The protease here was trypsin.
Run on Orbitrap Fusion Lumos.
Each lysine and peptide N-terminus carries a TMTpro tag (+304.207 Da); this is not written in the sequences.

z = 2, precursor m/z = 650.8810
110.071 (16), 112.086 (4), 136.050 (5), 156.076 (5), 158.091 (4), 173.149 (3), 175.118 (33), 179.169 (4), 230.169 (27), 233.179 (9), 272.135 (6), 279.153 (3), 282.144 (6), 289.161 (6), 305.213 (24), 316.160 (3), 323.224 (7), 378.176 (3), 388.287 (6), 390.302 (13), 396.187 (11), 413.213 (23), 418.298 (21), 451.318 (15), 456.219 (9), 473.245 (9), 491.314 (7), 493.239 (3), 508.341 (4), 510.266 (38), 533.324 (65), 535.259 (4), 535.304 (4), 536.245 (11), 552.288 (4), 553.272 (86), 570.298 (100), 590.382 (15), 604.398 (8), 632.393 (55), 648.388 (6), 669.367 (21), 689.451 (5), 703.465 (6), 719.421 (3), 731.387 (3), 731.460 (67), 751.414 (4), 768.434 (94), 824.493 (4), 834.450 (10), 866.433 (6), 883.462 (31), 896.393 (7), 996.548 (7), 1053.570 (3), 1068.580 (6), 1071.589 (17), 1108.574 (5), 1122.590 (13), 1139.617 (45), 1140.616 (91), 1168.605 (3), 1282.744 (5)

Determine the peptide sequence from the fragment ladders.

The precursor m/z of 650.8810 at charge 2+ translates to a neutral mass of 1299.747 Da.

Series: y; read from: C-terminus; start: water plus a proton (19.018):
y1 175.118: +156.100 = R
y2 289.161: +114.043 = N
y4 473.245: +184.084 = a gap, perhaps P + S
y5 570.298: +97.053 = P
y6 669.367: +99.069 = V
y7 768.434: +99.067 = V
y8 883.462: +115.028 = D
Gap from the last y ion to MH+: 417.29 = L/I with the terminal +304.21

b series from the N-terminal end, starting value H+ (1.007):
b1 418.298: +417.291 = L/I with the terminal +304.21
b2 533.324: +115.026 = D
b3 632.393: +99.069 = V
b4 731.460: +99.067 = V

These singly charged ions give only part of the sequence: LDVVP[184.084 Da]NR. L stands for leucine or isoleucine, which have the same mass.

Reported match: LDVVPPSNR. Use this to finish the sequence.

Gap 184.084 -> PS (184.085)
The peptide's calculated mass is 1299.747 Da.

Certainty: secure, 99%
Marked peaks:
immonium R-NH3: 112.086
y1-NH3: 158.091
y1: 175.118
y2-NH3: 272.135
int. PPS: 282.144
y2: 289.161
intact tag: 305.213
a1: 390.302
int. PPSN: 396.187
b1: 418.298
y4-NH3: 456.219
y4: 473.245
b2: 533.324
y5-H2O: 552.288
y5-NH3: 553.272
y5: 570.298
a3: 604.398
b3: 632.393
y6: 669.367
a4: 703.465
b4: 731.460
y7-NH3: 751.414
y7: 768.434
y8-NH3: 866.433
y8: 883.462